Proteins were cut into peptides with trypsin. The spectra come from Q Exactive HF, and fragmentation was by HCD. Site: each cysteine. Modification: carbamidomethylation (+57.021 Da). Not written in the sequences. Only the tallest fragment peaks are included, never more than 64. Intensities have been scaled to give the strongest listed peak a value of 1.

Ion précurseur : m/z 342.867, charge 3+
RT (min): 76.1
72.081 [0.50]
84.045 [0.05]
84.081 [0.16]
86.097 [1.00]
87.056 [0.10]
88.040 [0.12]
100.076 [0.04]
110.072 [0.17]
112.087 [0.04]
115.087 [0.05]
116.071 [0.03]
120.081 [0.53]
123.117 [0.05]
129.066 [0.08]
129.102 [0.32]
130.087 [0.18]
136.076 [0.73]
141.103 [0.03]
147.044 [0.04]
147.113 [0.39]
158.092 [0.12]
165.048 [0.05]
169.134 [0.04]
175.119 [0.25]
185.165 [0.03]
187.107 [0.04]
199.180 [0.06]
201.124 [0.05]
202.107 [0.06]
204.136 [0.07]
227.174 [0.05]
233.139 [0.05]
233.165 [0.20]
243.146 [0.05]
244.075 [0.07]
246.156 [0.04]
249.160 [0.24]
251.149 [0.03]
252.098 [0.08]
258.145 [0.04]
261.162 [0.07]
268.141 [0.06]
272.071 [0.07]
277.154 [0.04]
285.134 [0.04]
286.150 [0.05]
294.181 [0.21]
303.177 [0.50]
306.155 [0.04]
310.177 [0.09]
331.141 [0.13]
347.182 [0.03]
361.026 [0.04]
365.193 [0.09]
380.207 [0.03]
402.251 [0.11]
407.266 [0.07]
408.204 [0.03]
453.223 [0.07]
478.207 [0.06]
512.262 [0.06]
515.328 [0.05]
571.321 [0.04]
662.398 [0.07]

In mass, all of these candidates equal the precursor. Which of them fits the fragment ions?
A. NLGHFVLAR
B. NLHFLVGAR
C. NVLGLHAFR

B, NLHFLVGAR. Series b and y, matched ions: 2 for A, 7 for B and 1 for C.

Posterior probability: 99%
Fragment assignments:
| m/z | ion |
|---|---|
| 72.08 | imm V |
| 86.10 | imm L/I |
| 87.06 | a1 |
| 110.07 | imm H |
| 112.09 | imm R-NH3 |
| 120.08 | imm F |
| 129.07 | internal GA |
| 158.09 | y1-NH3 |
| 175.12 | y1 |
| 233.17 | internal FL-CO |
| 246.16 | y2 |
| 251.15 | internal LH |
| 261.16 | internal FL |
| 285.13 | internal HF |
| 286.15 | y3-NH3 |
| 303.18 | y3 |
| 347.18 | b3-H2O |
| 365.19 | b3 |
| 512.26 | b4 |
| 515.33 | y5 |
| 662.40 | y6 |